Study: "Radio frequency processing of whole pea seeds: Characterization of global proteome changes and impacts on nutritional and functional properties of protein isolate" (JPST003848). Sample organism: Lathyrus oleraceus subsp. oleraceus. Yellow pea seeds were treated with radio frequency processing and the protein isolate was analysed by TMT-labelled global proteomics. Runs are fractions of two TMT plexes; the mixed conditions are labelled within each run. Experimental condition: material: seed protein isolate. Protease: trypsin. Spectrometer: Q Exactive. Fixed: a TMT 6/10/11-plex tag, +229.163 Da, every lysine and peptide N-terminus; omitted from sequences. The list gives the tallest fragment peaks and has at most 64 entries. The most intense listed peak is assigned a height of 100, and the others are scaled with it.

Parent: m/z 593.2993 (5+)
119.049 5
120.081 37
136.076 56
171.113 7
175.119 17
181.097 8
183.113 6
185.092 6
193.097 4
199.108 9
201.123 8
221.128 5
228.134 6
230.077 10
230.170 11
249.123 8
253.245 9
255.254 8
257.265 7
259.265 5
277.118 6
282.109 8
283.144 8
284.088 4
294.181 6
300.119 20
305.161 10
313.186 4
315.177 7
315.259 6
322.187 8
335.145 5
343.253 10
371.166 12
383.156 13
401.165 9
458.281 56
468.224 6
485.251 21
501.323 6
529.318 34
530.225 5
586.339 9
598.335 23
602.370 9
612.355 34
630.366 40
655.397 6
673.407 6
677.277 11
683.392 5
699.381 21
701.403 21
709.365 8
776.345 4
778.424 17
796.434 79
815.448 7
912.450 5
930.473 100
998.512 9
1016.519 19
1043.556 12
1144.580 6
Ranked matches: {"LDATANDIPSDTFEVQGYPTLYFR": "confident"}
Modifications: only the fixed ones; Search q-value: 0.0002; Stretches of unproven order: P9-V15, G17-Y18
Matched peaks: 930.473 -> b7; 796.434 -> y6; 136.076 -> imm(Y); 458.281 -> b2; 630.366 -> b4; 120.081 -> imm(F); 529.318 -> b3; 612.355 -> b4-18; 598.335 -> y4; 701.403 -> b5; 699.381 -> y5; 485.251 -> y3; 300.119 -> int(PSD); 1016.519 -> y8; 175.119 -> y1; 778.424 -> y6-18; 1043.556 -> b8; 677.277 -> int(PSDTFE); 230.170 -> tag ion; 230.077 -> int(ND); 305.161 -> y2-17; 343.253 -> b1; 199.108 -> int(PT); 401.165 -> int(PSDT); 998.512 -> y8-18; 602.370 -> a4; 322.187 -> y2; 249.123 -> int(TF); 181.097 -> int(PT-18); 282.109 -> int(PSD-18); 171.113 -> int(PT-28); 815.448 -> b6; 228.134 -> int(VQ); 185.092 -> int(PS); 468.224 -> y3-17; 277.118 -> int(FE); 1144.580 -> y9; 501.323 -> a3; 673.407 -> a5; 315.259 -> a1; 221.128 -> int(TF-28); 683.392 -> b5-18